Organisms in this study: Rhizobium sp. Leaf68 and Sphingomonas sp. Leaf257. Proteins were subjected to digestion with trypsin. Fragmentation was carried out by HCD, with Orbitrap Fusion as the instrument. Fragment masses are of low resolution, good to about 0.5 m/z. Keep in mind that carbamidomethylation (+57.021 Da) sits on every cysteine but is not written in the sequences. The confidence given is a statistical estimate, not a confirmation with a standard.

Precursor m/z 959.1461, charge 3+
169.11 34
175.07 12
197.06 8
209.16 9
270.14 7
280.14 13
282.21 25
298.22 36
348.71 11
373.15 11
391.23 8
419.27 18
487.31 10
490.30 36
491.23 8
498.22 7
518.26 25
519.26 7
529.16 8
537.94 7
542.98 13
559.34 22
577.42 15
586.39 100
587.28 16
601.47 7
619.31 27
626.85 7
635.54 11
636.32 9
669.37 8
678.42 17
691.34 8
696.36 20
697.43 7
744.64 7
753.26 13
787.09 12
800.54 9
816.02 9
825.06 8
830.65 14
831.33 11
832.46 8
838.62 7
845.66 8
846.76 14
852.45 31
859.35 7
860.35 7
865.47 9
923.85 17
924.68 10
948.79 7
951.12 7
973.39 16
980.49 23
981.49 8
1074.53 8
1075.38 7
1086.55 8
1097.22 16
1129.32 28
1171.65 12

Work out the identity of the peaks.
175.07 [y(1) +R], 373.15 [y(3) +VV], 559.34 [y(5) +GE], 280.14 [y(5)^2], 696.36 [y(6) +H], 348.71 [y(6)^2], 859.35 [y(7) +Y], 973.39 [y(8) +N], 487.31 [y(8)^2], 1074.53 [y(9) +T], 537.94 [y(9)^2], 1171.65 [y(10) +P], 586.39 [y(10)^2], 830.65 [y(15)^2], 980.49 [y(17)^2 +HY], 1129.32 [y(20)^2 +PTV], 753.26 [y(20)^3], 852.45 [y(23)^3 +PVT], 209.16 [b(2) +(-17.03)-QP], 419.27 [b(4) +LP], 518.26 [b(5) +V], 619.31 [b(6) +T], 678.42 [y(6)-H2O], 391.23 [a(4)], 490.30 [a(5)], 519.26 [b(5) isotope], 697.43 [y(6) isotope]

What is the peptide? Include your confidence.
{"(-17.03)-QPLPVTPTVHYNM(+15.99)GGIPTNYHGEVVR": "99%"}